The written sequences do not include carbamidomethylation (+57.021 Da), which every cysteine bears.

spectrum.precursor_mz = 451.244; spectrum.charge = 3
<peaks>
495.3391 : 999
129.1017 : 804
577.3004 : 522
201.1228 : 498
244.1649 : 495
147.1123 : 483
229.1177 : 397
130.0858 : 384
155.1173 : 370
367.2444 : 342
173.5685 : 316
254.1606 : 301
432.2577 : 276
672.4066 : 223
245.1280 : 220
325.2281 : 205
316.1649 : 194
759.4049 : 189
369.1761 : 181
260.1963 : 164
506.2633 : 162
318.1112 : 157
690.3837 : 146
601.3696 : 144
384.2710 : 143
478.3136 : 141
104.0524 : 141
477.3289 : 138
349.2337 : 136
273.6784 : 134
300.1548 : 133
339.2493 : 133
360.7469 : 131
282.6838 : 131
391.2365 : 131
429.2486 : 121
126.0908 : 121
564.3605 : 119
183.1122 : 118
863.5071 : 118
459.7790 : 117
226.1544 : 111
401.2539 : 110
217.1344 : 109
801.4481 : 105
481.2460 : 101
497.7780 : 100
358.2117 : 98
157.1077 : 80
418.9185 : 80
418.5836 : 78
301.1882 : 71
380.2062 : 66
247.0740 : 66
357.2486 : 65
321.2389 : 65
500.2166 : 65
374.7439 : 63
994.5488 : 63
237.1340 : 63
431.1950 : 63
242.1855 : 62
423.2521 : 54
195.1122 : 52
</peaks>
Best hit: RPLKS(ph)LADMIK (confidence 99%)
Modified residues: phosphorylation on S5 | Monoisotopic mass: 1350.7095 Da | Matched intensity: 61% | Residues the ladder does not order: R1-P2
Peak assignments: {"imm(M)": 104.0524, "y1-18": 129.1017, "y1-17": 130.0858, "y1": 147.1123, "internal MI-28": 217.1344, "b2-17": 237.1340, "y2-18": 242.1855, "internal MI": 245.1280, "internal DM": 247.0740, "b2": 254.1606, "y2": 260.1963, "b5-98^2": 282.6838, "internal LAD": 300.1548, "internal ADM": 318.1112, "a3": 339.2493, "b3-18": 349.2337, "b3": 367.2444, "b7-98^2": 374.7439, "y7-98^2": 380.2062, "y3": 391.2365, "p-98^3": 418.5836, "p-98^3+i": 418.9185, "internal LADM": 431.1950, "b8-98^2": 432.2577, "b4-18": 477.3289, "b4-17": 478.3136, "b8^2": 481.2460, "b4": 495.3391, "b9-98^2": 497.7780, "y4": 506.2633, "b5-98": 564.3605, "y5": 577.3004, "y6": 690.3837, "y7-98": 759.4049, "b8-98": 863.5071, "b9-98": 994.5488}

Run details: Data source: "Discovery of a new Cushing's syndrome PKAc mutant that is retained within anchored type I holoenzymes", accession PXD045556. Species listed for the study: Escherichia coli and Homo sapiens.